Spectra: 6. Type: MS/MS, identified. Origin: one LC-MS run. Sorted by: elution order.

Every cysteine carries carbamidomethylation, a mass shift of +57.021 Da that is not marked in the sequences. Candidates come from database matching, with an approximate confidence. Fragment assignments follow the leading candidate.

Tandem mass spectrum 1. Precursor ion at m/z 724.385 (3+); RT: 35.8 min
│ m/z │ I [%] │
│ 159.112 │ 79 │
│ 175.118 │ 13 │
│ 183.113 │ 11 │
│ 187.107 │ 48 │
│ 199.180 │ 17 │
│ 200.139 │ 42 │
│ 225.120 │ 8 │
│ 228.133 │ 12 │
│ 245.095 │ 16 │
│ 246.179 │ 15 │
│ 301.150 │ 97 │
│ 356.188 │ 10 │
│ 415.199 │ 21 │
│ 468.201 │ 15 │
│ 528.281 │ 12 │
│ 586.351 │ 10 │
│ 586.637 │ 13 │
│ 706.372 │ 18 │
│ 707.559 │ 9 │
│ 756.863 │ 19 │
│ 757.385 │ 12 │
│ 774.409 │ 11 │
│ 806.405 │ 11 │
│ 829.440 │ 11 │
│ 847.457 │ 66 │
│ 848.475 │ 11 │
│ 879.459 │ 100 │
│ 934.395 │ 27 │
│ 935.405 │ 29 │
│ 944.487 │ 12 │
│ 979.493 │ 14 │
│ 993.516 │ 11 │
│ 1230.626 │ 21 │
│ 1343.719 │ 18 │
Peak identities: 246.179 (y2), 586.351 (y5), 829.440 (y7), 944.487 (y8), 1230.626 (y11), 1343.719 (y12), 879.459 (y16 2+), 187.107 (b2), 301.150 (b3), 528.281 (y9-NH3 2+), 847.457 (y16-CH4SO 2+), 159.112 (a2), 200.139 (internal-NI-CO), 228.133 (internal-NI), 245.095 (internal-PM[Oxidation]), 415.199 (internal-PM[Oxidation]AV)
Match: SVNIPM[Oxidation]AVLASKDENPKDVK, 0.90
Modified residues: oxidation on M6
Monoisotopic mass: 2170.1304 Da
Bond coverage: 9 of 19
Stretches of unproven order: S1-V2, P5-V8, A10-K12, E14-N15, P16-D18, V19-K20

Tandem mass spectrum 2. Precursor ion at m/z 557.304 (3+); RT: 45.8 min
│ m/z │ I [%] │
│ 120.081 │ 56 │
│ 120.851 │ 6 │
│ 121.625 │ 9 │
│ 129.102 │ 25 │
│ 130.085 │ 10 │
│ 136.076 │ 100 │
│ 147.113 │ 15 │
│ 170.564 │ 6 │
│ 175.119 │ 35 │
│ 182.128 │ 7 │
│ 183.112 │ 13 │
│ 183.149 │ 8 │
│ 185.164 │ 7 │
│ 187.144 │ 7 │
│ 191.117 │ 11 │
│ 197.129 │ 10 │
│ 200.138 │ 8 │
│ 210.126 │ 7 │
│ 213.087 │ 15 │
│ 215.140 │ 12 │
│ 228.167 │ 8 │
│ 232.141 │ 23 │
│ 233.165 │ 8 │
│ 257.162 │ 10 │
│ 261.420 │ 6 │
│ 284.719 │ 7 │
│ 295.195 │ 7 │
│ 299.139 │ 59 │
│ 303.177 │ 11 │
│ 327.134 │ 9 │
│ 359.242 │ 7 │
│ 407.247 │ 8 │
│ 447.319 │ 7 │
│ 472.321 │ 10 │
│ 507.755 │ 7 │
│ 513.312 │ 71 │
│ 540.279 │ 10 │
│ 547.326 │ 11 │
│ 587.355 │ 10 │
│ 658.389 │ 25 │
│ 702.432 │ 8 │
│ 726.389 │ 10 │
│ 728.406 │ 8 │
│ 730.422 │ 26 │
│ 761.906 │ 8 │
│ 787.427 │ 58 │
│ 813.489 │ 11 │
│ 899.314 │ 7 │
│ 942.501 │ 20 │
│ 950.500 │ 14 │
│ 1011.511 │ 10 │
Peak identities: 175.119 (y1), 303.177 (y2), 513.312 (y4), 257.162 (y4 2+), 728.406 (y6), 726.389 (y12 2+), 761.906 (y13 2+), 730.422 (b6), 942.501 (b8), 1011.511 (b9-H2O), 191.117 (a2), 702.432 (a6), 120.081 (F immonium)
Match: FALRIEPDSQPIQR, 0.99
Modified residues: none
Monoisotopic mass: 1668.8948 Da
Bond coverage: 7 of 13
Stretches of unproven order: L3-E6, P7-D8, S9-Q10, P11-I12
Another precursor seems to contribute: YYEADLALR, charge 2, m/z 557.28; its peaks: 327.134 (b2), 359.242 (y3), 472.321 (y4), 658.389 (y6), 787.427 (y7)

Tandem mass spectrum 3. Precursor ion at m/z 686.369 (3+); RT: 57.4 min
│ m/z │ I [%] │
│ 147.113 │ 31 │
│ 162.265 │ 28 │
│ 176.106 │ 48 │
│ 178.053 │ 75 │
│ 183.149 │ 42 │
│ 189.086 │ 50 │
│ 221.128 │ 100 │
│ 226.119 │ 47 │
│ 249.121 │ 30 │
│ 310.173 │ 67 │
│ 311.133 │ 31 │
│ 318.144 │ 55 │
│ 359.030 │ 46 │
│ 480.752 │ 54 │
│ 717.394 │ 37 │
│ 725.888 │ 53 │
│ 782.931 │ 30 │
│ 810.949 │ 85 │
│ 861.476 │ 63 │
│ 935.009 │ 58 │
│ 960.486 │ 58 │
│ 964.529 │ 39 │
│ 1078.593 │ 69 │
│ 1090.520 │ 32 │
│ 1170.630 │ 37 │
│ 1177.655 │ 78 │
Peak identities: 147.113 (y1), 310.173 (y2), 964.529 (y9), 1078.593 (y10), 1177.655 (y11), 725.888 (y14 2+), 810.949 (y16 2+), 861.476 (y17 2+), 935.009 (y18 2+), 189.086 (b2), 717.394 (y14-NH3 2+), 318.144 (b3-H2O), 221.128 (internal-TF-CO), 249.121 (internal-TF)
Match: STFTGISSVVNKEGVAGLYK, 0.90
Modified residues: none
Monoisotopic mass: 2056.0841 Da
Bond coverage: 9 of 19
Stretches of unproven order: S1-T2, G5-I6, S7-V9, K12-L18

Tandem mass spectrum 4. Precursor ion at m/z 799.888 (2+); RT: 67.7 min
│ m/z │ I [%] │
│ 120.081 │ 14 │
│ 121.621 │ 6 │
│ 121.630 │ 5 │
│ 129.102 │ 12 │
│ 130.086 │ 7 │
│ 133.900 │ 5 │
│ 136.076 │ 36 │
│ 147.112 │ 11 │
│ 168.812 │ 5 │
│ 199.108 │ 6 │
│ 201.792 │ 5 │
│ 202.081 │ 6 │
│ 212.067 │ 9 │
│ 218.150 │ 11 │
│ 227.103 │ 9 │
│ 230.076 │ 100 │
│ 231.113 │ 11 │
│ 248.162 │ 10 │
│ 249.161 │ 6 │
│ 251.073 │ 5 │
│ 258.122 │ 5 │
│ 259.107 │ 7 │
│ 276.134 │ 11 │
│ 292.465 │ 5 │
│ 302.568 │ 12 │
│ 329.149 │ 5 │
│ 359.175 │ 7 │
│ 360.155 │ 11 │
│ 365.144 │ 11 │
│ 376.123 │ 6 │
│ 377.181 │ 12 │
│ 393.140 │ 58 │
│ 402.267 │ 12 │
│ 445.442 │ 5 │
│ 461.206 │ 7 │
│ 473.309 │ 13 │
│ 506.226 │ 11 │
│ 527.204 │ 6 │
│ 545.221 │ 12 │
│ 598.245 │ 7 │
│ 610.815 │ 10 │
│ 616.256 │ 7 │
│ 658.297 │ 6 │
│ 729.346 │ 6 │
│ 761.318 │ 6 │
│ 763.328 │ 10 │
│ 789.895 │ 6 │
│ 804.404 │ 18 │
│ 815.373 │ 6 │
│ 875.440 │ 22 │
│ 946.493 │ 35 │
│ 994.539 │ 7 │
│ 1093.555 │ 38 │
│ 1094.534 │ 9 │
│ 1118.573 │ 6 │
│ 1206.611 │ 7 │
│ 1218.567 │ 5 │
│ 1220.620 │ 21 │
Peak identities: 147.112 (y1), 218.150 (y2), 402.267 (y4), 473.309 (y5), 804.404 (y8), 875.440 (y9), 946.493 (y10), 1093.555 (y11), 230.076 (b2), 393.140 (b3), 506.226 (b4), 129.102 (y1-H2O), 130.086 (y1-NH3), 212.067 (b2-H2O), 202.081 (a2), 365.144 (a3), 120.081 (F immonium), 136.076 (Y immonium)
Match: DNYLFAATDDAAIAK, 0.99
Modified residues: none
Monoisotopic mass: 1597.7624 Da
Bond coverage: 10 of 14
Stretches of unproven order: D1-N2, T8-D10, A12-I13

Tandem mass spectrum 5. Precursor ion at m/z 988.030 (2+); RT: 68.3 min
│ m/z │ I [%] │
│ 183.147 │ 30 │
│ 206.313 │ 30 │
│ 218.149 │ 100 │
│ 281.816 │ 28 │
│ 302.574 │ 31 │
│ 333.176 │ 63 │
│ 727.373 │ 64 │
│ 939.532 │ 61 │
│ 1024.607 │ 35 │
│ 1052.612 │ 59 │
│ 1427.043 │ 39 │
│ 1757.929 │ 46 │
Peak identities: 218.149 (y2), 333.176 (y3), 727.373 (b7), 939.532 (b9), 1052.612 (b10), 1757.929 (b17)
Match: LRDAGVDVIIGEASFVDAK, 0.90
Modified residues: none
Monoisotopic mass: 1974.0422 Da
Bond coverage: 5 of 18
Stretches of unproven order: L1-D7, V8-I9, G11-V16, A18-K19

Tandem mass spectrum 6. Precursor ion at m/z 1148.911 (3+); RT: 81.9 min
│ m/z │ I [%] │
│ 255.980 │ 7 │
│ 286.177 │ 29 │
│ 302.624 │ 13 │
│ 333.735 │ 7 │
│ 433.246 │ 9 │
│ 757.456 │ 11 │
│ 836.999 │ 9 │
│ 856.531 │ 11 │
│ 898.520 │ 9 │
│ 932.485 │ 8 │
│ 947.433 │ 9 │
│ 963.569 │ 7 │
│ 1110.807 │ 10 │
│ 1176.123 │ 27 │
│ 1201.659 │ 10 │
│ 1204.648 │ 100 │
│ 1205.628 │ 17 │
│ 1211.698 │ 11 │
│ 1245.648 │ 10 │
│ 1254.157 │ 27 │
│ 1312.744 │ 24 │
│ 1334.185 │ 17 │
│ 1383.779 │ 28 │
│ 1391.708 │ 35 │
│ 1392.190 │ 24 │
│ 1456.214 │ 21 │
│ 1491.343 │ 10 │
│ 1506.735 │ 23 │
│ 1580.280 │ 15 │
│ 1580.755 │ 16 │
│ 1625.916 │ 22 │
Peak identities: 757.456 (y6), 856.531 (y7), 1211.698 (y11), 1312.744 (y12), 1383.779 (y13), 1625.916 (y15), 898.520 (y17 2+), 1176.123 (y22 2+), 1204.648 (y23 2+), 1254.157 (y24 2+), 1334.185 (y25 2+), 1391.708 (y26 2+), 1456.214 (y27 2+), 1506.735 (y28 2+), 1580.280 (y29 2+), 286.177 (b3), 433.246 (b4), 1245.648 (y24-NH3 2+), 1392.190 (b27-H2O 2+)
Match: SVVFTEDCVGPEAEEAVNKATGGQIVLLENLR, 0.90
Modified residues: only the fixed ones
Monoisotopic mass: 3443.7242 Da
Bond coverage: 15 of 31
Stretches of unproven order: S1-V3, P11-E15, A16-V17, N18-K19, G22-I25, L27-R32

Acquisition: Sampled organism(s): Aspergillus brasiliensis CBS 101740. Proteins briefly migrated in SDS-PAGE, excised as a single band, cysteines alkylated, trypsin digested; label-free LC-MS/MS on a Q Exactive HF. Sample details: strain: CBS 101740; material: conidia; treatment: pulsed light; dose: 1.24 J/cm2. Proteins were digested with trypsin. Recorded on Q Exactive HF.